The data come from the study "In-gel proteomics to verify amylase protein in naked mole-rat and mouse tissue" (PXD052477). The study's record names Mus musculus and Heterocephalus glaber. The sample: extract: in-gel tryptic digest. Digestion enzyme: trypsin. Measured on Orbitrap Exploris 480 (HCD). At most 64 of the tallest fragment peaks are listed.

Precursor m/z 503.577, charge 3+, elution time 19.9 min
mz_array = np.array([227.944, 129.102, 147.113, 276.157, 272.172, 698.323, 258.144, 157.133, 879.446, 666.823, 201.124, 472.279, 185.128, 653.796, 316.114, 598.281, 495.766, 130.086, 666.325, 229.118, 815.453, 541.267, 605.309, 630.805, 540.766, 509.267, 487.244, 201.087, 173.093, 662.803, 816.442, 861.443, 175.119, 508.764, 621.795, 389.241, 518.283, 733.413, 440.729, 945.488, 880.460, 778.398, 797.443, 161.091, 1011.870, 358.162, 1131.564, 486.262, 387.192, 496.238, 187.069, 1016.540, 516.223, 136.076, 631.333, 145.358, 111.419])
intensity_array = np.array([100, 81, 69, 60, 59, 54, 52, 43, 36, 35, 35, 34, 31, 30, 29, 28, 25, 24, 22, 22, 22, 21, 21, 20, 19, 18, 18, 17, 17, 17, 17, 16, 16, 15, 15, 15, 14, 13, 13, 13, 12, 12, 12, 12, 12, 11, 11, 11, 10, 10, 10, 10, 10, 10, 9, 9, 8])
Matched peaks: 147.113 y1 | 276.157 y2 | 518.283 y4 | 605.309 y5 | 733.413 y6 | 880.460 y7 | 440.729 y7++ | 540.766 y9++ | 598.281 y10++ | 662.803 y11++ | 698.323 y12++ | 185.128 b2 | 129.102 y1-H2O | 130.086 y1-NH3 | 258.144 y2-H2O | 387.192 y3-H2O | 945.488 y8-CH4SO | 496.238 y8-H2O++ | 508.764 y9-CH4SO++ | 630.805 y11-CH4SO++ | 653.796 y11-H2O++ | 666.325 y12-CH4SO++ | 157.133 a2 | 316.114 int(AED) | 509.267 y9-CH4SO++ M+1 | 541.267 y9++ M+1 | 666.823 y12-CH4SO++ M+1
Proposed peptides:
- LAEDAEM(ox)KSLEEK (very high, 99%)
Chemical formula: C62H105N15O26S; Theoretical neutral mass: 1507.7076 Da; Share of listed intensity explained: 56%; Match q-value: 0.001; Residues the ladder does not order: A5-E6, L10-E11